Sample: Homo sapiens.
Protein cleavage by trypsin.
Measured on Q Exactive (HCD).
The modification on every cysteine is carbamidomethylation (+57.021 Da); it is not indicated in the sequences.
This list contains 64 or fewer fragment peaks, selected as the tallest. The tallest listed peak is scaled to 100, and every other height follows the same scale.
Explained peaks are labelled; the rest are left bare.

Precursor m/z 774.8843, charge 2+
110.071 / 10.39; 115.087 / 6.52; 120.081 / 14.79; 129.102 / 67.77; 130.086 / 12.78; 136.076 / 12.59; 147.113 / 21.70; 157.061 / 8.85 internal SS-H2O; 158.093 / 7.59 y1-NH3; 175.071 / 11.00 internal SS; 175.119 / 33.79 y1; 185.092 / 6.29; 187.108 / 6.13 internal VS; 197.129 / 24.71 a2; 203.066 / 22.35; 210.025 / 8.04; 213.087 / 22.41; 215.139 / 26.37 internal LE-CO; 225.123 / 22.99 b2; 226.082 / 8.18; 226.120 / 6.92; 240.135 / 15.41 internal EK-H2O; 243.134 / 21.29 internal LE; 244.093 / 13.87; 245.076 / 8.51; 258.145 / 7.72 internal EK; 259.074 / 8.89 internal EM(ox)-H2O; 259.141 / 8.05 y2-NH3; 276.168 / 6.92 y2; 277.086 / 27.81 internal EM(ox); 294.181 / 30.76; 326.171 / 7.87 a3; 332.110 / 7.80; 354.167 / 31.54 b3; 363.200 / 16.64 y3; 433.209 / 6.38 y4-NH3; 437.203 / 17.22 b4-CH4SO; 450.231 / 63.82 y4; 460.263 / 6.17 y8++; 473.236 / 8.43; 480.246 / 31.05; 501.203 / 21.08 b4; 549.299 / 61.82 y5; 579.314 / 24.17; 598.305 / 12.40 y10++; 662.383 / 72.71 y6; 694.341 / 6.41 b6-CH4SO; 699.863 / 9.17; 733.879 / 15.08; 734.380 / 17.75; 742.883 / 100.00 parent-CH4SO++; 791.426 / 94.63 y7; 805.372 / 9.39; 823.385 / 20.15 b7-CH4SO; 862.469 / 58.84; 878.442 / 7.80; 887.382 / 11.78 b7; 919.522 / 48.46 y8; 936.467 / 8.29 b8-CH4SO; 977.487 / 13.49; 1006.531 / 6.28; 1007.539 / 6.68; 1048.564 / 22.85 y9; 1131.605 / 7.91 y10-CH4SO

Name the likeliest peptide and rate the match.
* (pyro)-QLEM(ox)EKEIVSSTR 0.99

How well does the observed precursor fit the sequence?
Calculated m/z 774.8823 implies an error of +2.5 ppm.

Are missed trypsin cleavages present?
1 missed, following K6.

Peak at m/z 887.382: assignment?
You are looking at b7 at m/z 887.382, which corresponds to the first 7 residues (QLEMEKE), charge 1+.